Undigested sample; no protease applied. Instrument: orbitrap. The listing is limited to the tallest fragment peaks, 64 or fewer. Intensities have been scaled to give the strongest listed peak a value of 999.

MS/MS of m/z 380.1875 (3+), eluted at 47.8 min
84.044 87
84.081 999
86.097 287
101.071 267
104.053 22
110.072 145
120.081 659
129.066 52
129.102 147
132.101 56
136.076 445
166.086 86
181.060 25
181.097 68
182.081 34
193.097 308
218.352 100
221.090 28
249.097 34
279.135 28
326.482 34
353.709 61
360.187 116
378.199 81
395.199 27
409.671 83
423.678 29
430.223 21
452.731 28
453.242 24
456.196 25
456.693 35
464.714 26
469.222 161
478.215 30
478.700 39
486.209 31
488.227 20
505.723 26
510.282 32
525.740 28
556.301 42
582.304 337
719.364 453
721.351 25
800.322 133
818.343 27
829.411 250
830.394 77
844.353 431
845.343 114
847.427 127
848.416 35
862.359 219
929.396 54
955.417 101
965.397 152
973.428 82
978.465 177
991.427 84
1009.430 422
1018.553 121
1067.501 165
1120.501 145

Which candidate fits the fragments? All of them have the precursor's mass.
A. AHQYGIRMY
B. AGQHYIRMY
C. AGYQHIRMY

C

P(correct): 0.99
Matched peaks:
  84.04 imm Q-17
  86.10 imm L/I
  101.07 a(2)
  104.05 imm M
  110.07 imm H
  129.07 b(2)
  136.08 imm Y
  182.08 y(1)
  360.19 y(5)^2+
  469.22 y(3)
  486.21 internal-GYQH
  525.74 y(8)-17^2+
  582.30 y(4)
  719.36 y(5)
  830.39 y(6)-17
  847.43 y(6)
  1067.50 y(8)